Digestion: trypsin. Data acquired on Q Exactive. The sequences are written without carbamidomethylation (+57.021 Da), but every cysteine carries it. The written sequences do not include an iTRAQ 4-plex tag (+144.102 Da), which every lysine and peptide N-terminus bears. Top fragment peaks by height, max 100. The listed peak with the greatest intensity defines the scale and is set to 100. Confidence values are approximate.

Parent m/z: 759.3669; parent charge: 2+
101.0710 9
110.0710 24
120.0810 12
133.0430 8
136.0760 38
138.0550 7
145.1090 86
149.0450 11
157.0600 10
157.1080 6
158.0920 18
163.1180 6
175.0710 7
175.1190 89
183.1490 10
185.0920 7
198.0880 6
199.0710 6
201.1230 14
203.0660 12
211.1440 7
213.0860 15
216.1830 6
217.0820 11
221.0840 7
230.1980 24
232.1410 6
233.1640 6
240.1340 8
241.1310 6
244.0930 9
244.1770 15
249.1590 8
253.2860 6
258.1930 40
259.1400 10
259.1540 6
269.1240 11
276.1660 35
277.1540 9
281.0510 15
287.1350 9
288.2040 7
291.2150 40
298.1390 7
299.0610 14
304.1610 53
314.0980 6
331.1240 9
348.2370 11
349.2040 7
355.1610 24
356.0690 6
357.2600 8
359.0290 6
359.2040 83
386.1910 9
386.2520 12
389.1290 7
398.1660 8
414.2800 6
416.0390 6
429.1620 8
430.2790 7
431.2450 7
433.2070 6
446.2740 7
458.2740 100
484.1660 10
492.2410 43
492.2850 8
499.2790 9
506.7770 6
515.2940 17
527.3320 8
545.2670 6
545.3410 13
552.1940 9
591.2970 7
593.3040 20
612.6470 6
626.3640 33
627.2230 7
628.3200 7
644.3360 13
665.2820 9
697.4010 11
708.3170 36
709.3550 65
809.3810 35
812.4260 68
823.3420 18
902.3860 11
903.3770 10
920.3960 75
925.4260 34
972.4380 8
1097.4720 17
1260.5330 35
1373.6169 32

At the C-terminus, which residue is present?
That is arginine (R).

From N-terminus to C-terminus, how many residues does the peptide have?
11 amino acid residues.

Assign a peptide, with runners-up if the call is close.
LYGDTDYLEER
Certainty: 99%
Close rivals: n/a

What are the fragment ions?
imm(Y) (136.0760), cleaved tag (145.1090), y1-H2O (157.1080), y1-NH3 (158.0920), y1 (175.1190), a1 (230.1980), b1 (258.1930), y2-NH3 (287.1350), y2 (304.1610), internal GDTD (389.1290), y3 (433.2070), b4 (593.3040), y5 (709.3550), b6 (809.3810), y7 (925.4260), b7 (972.4380), y9 (1097.4720), y10 (1260.5330)

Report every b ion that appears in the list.
b1, b4, b6 and b7.

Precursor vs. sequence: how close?
m/z (calc) = 759.3656; error = +1.7 ppm.